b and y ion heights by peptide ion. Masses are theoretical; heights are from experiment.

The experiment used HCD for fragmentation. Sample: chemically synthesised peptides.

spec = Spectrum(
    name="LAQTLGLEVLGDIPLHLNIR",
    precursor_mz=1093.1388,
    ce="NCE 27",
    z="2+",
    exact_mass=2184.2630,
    peak_list=[
    (175.119,148,"y1"),
    (288.203,41,"y2"),
    (313.187,68,"b3"),
    (402.246,185,"y3"),
    (414.235,114,"b4"),
    (515.330,183,"y4"),
    (527.319,91,"b5"),
    (584.340,156,"b6"),
    (652.389,198,"y5"),
    (680.409,107,"y12²⁺"),
    (697.424,128,"b7"),
    (765.473,29,"y6"),
    (826.467,187,"b8"),
    (829.983,103,"y15²⁺"),
    (862.526,999,"y7"),
    (886.525,58,"y16²⁺"),
    (925.535,289,"b9"),
    (937.049,111,"y17²⁺"),
    (975.610,394,"y8"),
    (1001.078,63,"y18²⁺"),
    (1038.619,162,"b10"),
    (1090.637,182,"y9"),
    (1095.641,47,"b11"),
    (1147.658,846,"y10"),
    (1210.668,180,"b12"),
    (1260.742,538,"y11"),
    (1323.752,148,"b13"),
    (1359.811,330,"y12"),
    (1488.853,265,"y13"),
    (1601.937,73,"y14"),
    (1658.959,342,"y15"),
    (1670.948,59,"b16"),
    (1772.043,48,"y16"),
    (1784.032,32,"b17")
]
)

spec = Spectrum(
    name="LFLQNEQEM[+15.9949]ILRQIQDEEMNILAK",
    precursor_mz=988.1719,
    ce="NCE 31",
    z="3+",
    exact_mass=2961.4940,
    peak_list=[
    (147.113,181,"y1"),
    (218.150,258,"y2"),
    (261.160,999,"b2"),
    (331.234,319,"y3"),
    (374.244,119,"b3"),
    (444.318,73,"y4"),
    (502.302,33,"b4"),
    (558.361,50,"y5"),
    (616.345,27,"b5"),
    (745.388,42,"b6"),
    (794.412,69,"y13²⁺"),
    (818.444,37,"y7"),
    (850.954,22,"y14²⁺"),
    (907.496,49,"y15²⁺"),
    (947.487,69,"y8"),
    (981.013,65,"y16²⁺"),
    (1045.535,96,"y17²⁺"),
    (1062.514,42,"y9"),
    (1109.564,89,"y18²⁺"),
    (1137.557,30,"b18²⁺"),
    (1174.085,56,"y19²⁺"),
    (1190.572,110,"y10"),
    (1231.107,146,"y20²⁺"),
    (1295.136,74,"y21²⁺"),
    (1303.656,41,"y11"),
    (1351.678,58,"y22²⁺")
]
)

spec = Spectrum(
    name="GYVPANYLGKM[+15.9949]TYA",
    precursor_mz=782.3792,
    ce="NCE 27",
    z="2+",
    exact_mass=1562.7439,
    peak_list=[
    (221.092,473,"b2"),
    (253.118,128,"y2"),
    (320.160,185,"b3"),
    (354.166,26,"y3"),
    (417.213,18,"b4"),
    (488.250,35,"b5"),
    (501.201,23,"y4"),
    (532.282,17,"b10²⁺"),
    (602.293,11,"b6"),
    (605.800,10,"b11²⁺"),
    (622.803,999,"y11²⁺"),
    (629.296,38,"y5"),
    (656.324,25,"b12²⁺"),
    (672.337,122,"y12²⁺"),
    (686.318,215,"y6"),
    (737.855,20,"b13²⁺"),
    (765.357,32,"b7"),
    (799.402,147,"y7"),
    (878.441,29,"b8"),
    (962.465,78,"y8"),
    (1063.557,15,"b10"),
    (1076.508,98,"y9"),
    (1147.545,46,"y10"),
    (1210.593,20,"b11"),
    (1244.598,554,"y11"),
    (1311.640,41,"b12"),
    (1343.666,12,"y12")
]
)